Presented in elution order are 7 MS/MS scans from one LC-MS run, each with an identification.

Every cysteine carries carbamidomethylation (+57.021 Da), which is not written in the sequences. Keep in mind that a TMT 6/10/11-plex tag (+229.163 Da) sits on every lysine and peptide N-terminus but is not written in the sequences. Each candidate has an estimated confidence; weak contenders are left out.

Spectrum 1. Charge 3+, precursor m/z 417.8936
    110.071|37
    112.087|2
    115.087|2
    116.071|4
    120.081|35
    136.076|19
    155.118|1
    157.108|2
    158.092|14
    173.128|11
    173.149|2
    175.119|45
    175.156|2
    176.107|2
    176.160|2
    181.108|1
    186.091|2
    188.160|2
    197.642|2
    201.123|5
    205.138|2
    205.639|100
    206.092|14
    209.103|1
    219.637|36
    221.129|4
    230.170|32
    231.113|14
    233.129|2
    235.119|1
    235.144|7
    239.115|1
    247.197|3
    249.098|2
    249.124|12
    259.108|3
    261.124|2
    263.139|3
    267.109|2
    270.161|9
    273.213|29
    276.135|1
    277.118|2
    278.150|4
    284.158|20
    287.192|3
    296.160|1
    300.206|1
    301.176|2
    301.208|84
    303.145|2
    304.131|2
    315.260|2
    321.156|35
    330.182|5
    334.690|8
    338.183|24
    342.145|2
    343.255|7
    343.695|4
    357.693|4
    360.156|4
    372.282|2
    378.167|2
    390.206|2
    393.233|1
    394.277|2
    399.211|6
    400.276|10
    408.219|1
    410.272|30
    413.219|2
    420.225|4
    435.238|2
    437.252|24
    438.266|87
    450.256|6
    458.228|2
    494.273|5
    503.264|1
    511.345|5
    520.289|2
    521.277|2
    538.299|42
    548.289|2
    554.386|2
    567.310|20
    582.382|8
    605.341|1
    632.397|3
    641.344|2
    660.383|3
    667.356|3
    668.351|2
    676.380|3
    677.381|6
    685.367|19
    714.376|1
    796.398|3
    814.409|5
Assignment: AHEFTVYR
Reliability: almost certain
Peak identities: 110.071 H immonium | 112.087 R-NH3 immonium | 120.081 F immonium | 136.076 Y immonium | 157.108 y1-H2O | 158.092 y1-NH3 | 173.128 int(TV-CO) | 175.119 y1 | 201.123 int(TV) | 219.637 b2++ | 221.129 int(FT-CO) | 230.170 cleaved tag | 231.113 int(FT-H2O) | 235.144 int(VY-CO) | 239.115 int(HE-CO) | 249.098 int(HE-H2O) | 249.124 int(FT) | 259.108 int(EF-H2O) | 263.139 int(VY) | 267.109 int(HE) | 273.213 a1 | 277.118 int(EF) | 284.158 b3++ | 301.208 b1 | 321.156 y2-NH3 | 338.183 y2 | 357.693 b4++ | 360.156 int(EFT-H2O) | 378.167 int(EFT) | 399.211 b5-H2O++ | 408.219 b5++ | 410.272 a2 | 420.225 y3-NH3 | 437.252 y3 | 438.266 b2 | 520.289 y4-H2O | 521.277 y4-NH3 | 538.299 y4 | 567.310 b3 | 667.356 y5-H2O | 685.367 y5 | 714.376 b4 | 796.398 y6-H2O | 814.409 y6

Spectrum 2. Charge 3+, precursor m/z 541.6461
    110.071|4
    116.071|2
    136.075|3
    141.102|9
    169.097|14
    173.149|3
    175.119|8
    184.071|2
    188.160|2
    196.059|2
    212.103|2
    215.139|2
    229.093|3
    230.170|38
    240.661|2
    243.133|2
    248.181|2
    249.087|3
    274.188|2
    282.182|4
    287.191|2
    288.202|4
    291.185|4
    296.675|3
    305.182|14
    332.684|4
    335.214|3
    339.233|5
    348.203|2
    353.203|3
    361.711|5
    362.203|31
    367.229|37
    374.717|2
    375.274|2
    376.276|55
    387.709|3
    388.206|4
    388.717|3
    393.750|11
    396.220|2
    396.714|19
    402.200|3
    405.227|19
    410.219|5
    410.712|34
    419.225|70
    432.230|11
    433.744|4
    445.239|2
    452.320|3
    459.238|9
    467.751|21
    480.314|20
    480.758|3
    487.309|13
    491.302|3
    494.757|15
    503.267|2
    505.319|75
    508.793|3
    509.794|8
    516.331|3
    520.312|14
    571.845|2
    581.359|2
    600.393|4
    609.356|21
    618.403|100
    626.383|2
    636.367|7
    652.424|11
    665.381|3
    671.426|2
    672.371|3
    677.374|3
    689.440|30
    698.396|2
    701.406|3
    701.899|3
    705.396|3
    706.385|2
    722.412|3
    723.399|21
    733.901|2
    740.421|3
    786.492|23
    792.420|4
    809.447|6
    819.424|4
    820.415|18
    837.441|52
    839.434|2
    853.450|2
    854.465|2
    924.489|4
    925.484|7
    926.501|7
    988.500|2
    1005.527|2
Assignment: HLENNPALEK
Reliability: almost certain
Peak identities: 110.071 H immonium | 141.102 int(PA-CO) | 169.097 int(PA) | 212.103 int(NP) | 215.139 int(LE-CO) | 229.093 int(NN) | 230.170 cleaved tag | 240.661 b2++ | 243.133 int(LE) | 282.182 int(PAL) | 305.182 b3++ | 339.233 a1 | 362.203 b4++ | 367.229 b1 | 376.276 y1 | 393.750 y5++ | 410.219 b5-H2O++ | 410.712 b5-NH3++ | 419.225 b5++ | 452.320 a2 | 459.238 b6-NH3++ | 467.751 b6++ | 480.314 b2 | 487.309 y2-H2O | 494.757 b7-NH3++ | 503.267 b7++ | 505.319 y2 | 581.359 a3 | 600.393 y3-H2O | 609.356 b3 | 618.403 y3 | 671.426 y4-H2O | 689.440 y4 | 705.396 b4-H2O | 723.399 b4 | 786.492 y5 | 809.447 a5 | 819.424 b5-H2O | 820.415 b5-NH3 | 837.441 b5 | 988.500 b7-NH3 | 1005.527 b7

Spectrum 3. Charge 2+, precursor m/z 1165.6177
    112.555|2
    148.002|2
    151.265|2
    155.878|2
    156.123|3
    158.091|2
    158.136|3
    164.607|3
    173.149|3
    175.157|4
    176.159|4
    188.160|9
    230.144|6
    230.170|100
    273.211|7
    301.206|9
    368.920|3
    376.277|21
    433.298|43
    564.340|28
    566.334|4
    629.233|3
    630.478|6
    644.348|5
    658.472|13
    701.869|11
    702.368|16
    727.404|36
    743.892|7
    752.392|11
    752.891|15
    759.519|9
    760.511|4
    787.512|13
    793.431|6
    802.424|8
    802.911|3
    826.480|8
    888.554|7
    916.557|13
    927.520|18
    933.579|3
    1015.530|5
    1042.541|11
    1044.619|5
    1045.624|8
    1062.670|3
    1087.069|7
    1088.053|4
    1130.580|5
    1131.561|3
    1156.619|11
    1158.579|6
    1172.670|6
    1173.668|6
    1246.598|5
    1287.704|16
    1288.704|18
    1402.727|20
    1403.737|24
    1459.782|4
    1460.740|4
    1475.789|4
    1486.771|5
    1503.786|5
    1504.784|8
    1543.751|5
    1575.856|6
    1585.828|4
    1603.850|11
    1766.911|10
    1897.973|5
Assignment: AKEEQQDDTVYMGK at M+1
Reliability: almost certain
Peak identities: 230.170 cleaved tag | 273.211 a1 | 301.206 b1 | 376.277 y1 | 433.298 y2 | 564.340 y3 | 630.478 a2 | 644.348 b7++ | 658.472 b2 | 701.869 b8++ | 702.368 b8++ iso1 | 727.404 y4 | 752.392 b9++ | 752.891 b9++ iso1 | 759.519 a3 | 787.512 b3 | 826.480 y5 | 888.554 a4 | 916.557 b4 | 927.520 y6 | 1042.541 y7 | 1044.619 b5 | 1045.624 b5 iso1 | 1156.619 parent-NH3++ | 1172.670 b6 | 1173.668 b6 iso1 | 1287.704 b7 | 1288.704 b7 iso1 | 1402.727 b8 | 1403.737 b8 iso1 | 1475.789 a9 | 1486.771 b9-NH3 | 1503.786 b9 | 1504.784 b9 iso1 | 1585.828 b10-NH3

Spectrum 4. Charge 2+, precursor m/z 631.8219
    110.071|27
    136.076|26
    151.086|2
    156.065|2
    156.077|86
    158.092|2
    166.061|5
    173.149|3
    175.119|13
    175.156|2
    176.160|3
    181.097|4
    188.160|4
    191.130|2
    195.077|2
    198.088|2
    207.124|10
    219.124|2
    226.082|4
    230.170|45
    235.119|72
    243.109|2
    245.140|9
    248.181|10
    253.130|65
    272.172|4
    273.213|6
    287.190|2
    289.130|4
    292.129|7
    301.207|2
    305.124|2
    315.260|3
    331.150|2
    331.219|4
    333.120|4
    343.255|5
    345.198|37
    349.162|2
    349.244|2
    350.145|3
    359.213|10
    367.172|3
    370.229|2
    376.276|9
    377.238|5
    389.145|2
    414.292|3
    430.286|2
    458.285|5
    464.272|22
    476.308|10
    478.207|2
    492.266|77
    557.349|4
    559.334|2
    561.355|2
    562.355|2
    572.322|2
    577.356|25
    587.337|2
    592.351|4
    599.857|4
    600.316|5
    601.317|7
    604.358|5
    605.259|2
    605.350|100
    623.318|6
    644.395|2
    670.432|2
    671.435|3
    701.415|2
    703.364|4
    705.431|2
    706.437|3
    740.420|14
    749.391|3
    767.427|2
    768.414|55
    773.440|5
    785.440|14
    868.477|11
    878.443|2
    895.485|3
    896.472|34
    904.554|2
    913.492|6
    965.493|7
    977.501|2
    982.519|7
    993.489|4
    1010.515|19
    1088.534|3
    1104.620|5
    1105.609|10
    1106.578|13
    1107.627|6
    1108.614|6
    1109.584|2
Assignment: DFIYQNPH
Reliability: almost certain
Peak identities: 110.071 H immonium | 136.076 Y immonium | 156.077 y1 | 230.170 cleaved tag | 235.119 y2-H2O | 243.109 int(QN) | 253.130 y2 | 292.129 int(YQ) | 345.198 b1 | 349.162 y3-H2O | 350.145 y3-NH3 | 367.172 y3 | 464.272 a2 | 478.207 y4-NH3 | 492.266 b2 | 577.356 a3 | 587.337 b3-H2O | 605.350 b3 | 740.420 a4 | 768.414 b4 | 868.477 a5 | 896.472 b5 | 982.519 a6 | 993.489 b6-NH3 | 1010.515 b6

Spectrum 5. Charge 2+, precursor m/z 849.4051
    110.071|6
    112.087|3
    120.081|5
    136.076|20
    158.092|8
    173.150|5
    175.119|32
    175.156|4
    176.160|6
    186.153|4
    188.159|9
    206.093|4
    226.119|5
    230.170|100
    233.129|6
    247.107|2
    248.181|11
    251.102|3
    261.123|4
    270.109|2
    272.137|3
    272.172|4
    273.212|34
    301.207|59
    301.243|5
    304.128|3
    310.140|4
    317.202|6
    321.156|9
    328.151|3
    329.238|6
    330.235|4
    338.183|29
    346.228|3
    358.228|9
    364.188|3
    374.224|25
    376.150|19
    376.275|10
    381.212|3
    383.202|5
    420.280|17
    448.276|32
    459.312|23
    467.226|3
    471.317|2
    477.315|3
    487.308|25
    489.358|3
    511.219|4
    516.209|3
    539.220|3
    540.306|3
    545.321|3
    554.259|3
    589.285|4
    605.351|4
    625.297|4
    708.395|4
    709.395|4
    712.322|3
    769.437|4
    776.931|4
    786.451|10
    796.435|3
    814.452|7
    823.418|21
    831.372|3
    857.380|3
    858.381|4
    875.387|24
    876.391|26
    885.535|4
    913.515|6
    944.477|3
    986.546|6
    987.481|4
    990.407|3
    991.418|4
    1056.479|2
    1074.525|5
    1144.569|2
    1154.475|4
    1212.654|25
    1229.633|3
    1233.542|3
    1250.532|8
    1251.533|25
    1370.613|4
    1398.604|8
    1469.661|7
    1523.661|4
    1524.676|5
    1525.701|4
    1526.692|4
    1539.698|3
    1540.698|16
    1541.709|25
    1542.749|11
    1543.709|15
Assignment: AFPYDYSASEYR
Reliability: almost certain
Peak identities: 112.087 R-NH3 immonium | 120.081 F immonium | 136.076 Y immonium | 158.092 y1-NH3 | 175.119 y1 | 230.170 cleaved tag | 273.212 a1 | 301.207 b1 | 321.156 y2-NH3 | 338.183 y2 | 376.150 int(PYD) | 420.280 a2 | 448.276 b2 | 467.226 y3 | 545.321 b3 | 554.259 y4 | 625.297 y5 | 708.395 b4 | 712.322 y6 | 823.418 b5 | 857.380 y7-H2O | 875.387 y7 | 876.391 y7 iso1 | 990.407 y8 | 1144.569 b8 | 1250.532 y10 | 1523.661 b11 | 1524.676 b11 iso1

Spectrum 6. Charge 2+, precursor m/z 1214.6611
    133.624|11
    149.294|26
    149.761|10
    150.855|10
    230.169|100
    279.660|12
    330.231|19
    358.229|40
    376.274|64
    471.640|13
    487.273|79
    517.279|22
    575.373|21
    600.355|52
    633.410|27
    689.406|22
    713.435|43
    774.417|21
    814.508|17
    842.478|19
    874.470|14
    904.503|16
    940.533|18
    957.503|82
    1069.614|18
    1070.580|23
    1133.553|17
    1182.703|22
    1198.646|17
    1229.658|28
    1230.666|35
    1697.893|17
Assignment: QELIEDLQPDISQNAQK at M+1
Reliability: almost certain
Peak identities: 230.169 cleaved tag | 330.231 a1 | 358.229 b1 | 376.274 y1 | 487.273 b2 | 575.373 y3 | 600.355 b3 | 689.406 y4 | 713.435 b4 | 842.478 b5 | 904.503 y6 | 957.503 b6 | 1070.580 b7 | 1198.646 b8 | 1229.658 y9 | 1230.666 y9 iso1

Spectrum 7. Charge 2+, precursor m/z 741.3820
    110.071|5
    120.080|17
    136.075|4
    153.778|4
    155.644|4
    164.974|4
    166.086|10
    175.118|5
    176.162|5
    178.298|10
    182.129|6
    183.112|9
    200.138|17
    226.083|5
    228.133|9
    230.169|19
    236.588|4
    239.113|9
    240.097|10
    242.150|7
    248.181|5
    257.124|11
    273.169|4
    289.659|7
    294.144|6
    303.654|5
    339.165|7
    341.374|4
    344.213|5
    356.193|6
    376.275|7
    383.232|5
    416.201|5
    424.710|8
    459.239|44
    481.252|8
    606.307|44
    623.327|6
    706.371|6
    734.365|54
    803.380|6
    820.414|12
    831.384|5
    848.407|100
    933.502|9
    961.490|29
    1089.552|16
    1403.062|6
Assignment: NDFQNLQQVF
Reliability: almost certain
Peak identities: 120.080 F immonium | 166.086 y1 | 200.138 int(NL-CO) | 228.133 int(NL) | 230.169 cleaved tag | 242.150 int(LQ) | 257.124 int(QQ) | 344.213 b1 | 356.193 int(QNL) | 459.239 b2 | 606.307 b3 | 706.371 a4 | 734.365 b4 | 820.414 a5 | 831.384 b5-NH3 | 848.407 b5 | 933.502 a6 | 961.490 b6 | 1089.552 b7

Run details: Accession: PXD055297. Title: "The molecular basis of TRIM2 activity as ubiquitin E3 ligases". The study's record names Homo sapiens and Mus musculus. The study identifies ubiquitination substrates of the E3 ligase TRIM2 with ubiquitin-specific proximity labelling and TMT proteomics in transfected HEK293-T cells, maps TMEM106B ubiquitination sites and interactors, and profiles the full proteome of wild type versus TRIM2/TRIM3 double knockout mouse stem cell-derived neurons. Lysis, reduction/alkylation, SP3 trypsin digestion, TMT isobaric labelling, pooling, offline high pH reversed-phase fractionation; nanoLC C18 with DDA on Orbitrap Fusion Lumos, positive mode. Conditions of this sample: method: TMT isobaric labelling, high pH reversed-phase fractionation, nanoLC-MS/MS DDA; fraction: fraction 10. The protease used was trypsin. The spectra were recorded with HCD fragmentation.